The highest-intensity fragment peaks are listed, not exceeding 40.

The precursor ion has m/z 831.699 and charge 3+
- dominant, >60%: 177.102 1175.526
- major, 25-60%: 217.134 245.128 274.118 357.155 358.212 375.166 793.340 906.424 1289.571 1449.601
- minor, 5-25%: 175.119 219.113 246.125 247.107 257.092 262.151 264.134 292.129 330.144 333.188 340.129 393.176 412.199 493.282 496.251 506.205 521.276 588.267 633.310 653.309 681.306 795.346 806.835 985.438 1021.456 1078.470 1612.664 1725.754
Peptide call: (+57.02)-FSTMPFLYC(+57.02)NPGDIC(+57.02)HYASR [75%]
Precursor neutral mass: 2492.075 Da
Matched peaks:
- 175.119: y1+
- 262.151: y2+
- 333.188: y3+
- 496.251: y4+
- 633.310: y5+
- 793.340: y6+
- 906.424: y7+
- 1021.456: y8+
- 1078.470: y9+
- 1175.526: y10+
- 588.267: y10++
- 1289.571: y11+
- 1449.601: y12+
- 1612.664: y13+
- 806.835: y13++
- 1725.754: y14+
- 985.438: y16++
- 292.129: b2+
- 393.176: b3+
- 274.118: b2-H2O+
- 375.166: b3-H2O+
- 506.205: b4-H2O+
- 177.102: a1+
- 264.134: a2+
- 217.134: internal PF-CO
- 245.128: internal PF
- 358.212: internal PFL
- 521.276: internal PFLY
- 681.306: internal PFLYC(+57.02)
- 795.346: internal PFLYC(+57.02)N

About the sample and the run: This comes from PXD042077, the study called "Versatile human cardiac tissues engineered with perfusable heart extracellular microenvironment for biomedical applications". Sample: Sus scrofa domesticus. The sample: material: decellularized heart extracellular matrix hydrogel. Cleavage enzyme: trypsin. Data were collected with HCD fragmentation on Q Exactive HF.